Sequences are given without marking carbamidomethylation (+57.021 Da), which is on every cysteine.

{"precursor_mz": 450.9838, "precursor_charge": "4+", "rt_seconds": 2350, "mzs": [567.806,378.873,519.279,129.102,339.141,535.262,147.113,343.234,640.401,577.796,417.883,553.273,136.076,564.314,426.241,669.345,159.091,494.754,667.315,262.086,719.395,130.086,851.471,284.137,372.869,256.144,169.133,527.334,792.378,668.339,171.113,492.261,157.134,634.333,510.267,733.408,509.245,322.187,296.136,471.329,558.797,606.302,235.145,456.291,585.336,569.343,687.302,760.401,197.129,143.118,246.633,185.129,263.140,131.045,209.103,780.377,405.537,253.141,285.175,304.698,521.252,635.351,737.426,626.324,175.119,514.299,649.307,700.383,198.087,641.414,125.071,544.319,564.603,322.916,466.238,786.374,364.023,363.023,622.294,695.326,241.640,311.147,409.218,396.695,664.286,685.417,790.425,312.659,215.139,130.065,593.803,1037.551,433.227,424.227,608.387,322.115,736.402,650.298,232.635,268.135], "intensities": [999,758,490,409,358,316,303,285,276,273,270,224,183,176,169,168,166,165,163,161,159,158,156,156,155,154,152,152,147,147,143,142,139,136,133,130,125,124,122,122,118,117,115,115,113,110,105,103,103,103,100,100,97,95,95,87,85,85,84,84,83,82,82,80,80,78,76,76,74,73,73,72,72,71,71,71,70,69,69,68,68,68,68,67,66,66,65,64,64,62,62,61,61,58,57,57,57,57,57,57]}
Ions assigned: 567.806 -> y9^2+; 378.873 -> y9^3+; 519.279 -> y8^2+; 129.102 -> y1-H2O; 339.141 -> b3; 535.262 -> b5-H2O; 147.113 -> y1; 343.234 -> y3; 553.273 -> b5; 426.241 -> y7^2+; 159.091 -> immonium W; 667.315 -> b6; 130.086 -> y1-NH3; 851.471 -> y7; 792.378 -> internal PWNEHK; 509.245 -> internal NEHK; 322.187 -> internal AHL; 471.329 -> y4; 558.797 -> y9-H2O^2+; 131.045 -> b1; 304.698 -> y5^2+; 737.426 -> y6; 649.307 -> b6-H2O; 466.238 -> internal HLTN; 311.147 -> a3; 664.286 -> internal PWNEH; 1037.551 -> y8; 608.387 -> y5; 268.135 -> b5-H2O^2+
Match: [+43.0058]-SAHLTNPWNEHKPVK, 0.99
Mods: carbamylation on the N-terminus | Formula: C80H121N25O23 | Monoisotopic mass: 1799.9067 Da | Precursor error: -0.3 ppm | Backbone bonds with an ion: 11 of 14 | Source protein: YTH domain-containing protein 1 (YTHDC1, Q96MU7) | Protein positions: 458-472 | Organism: Homo sapiens | Measured neutral mass: 1799.906 Da | Stretches of unproven order: A2-H3, L4-T5, P13-V14

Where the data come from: The sample originates from Homo sapiens. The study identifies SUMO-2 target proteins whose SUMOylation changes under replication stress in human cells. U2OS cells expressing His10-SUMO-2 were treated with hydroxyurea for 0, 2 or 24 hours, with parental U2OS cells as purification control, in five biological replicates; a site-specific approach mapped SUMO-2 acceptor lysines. The sample: strain: U2OS; extract: His10-SUMO-2 conjugate purification (denaturing). Proteolysis was carried out with trypsin. Fragmentation mode: HCD.